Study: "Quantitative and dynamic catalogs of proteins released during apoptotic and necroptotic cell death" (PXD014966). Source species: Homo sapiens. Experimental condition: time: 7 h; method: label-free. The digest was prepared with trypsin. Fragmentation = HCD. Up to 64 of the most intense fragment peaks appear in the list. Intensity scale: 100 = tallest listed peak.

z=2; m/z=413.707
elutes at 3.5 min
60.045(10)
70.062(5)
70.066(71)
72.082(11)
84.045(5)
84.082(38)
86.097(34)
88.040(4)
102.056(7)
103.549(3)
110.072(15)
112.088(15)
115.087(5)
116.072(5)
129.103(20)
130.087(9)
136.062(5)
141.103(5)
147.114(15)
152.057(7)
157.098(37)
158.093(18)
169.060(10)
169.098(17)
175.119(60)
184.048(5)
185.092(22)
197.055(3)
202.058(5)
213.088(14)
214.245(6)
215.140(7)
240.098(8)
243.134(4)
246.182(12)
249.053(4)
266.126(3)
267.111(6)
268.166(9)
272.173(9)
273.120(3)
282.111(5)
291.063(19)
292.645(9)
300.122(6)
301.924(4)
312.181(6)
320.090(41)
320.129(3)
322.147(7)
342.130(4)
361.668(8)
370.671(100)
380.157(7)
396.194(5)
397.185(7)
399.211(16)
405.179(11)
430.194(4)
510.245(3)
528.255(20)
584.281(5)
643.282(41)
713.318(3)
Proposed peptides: {"IEHQGDK": 0.90}
Mods: none; Formula: C34H55N11O13; Calculated monoisotopic mass: 825.3981 Da; Matched intensity: 20%; Bonds covered: 3 of 6; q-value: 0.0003; Organism: Homo sapiens; Neutral mass: 825.399 Da
Peak annotations: [(84.045, "immonium E-H2O"), (84.082, "immonium K-NH3"), (86.097, "immonium L/I"), (88.040, "immonium D"), (102.056, "immonium E"), (110.072, "immonium H"), (129.103, "y1-H2O"), (130.087, "y1-NH3"), (147.114, "y1"), (215.140, "a2"), (243.134, "b2"), (292.645, "y5^2"), (430.194, "y4-NH3"), (584.281, "y5"), (713.318, "y6")]
Likely interfering peptide: SPDESHR, charge 2, m/z 414.19; its peaks: y1 175.119, b2 185.092, b3 300.122, y2 312.181, y3 399.211, y4 528.255, y5 643.282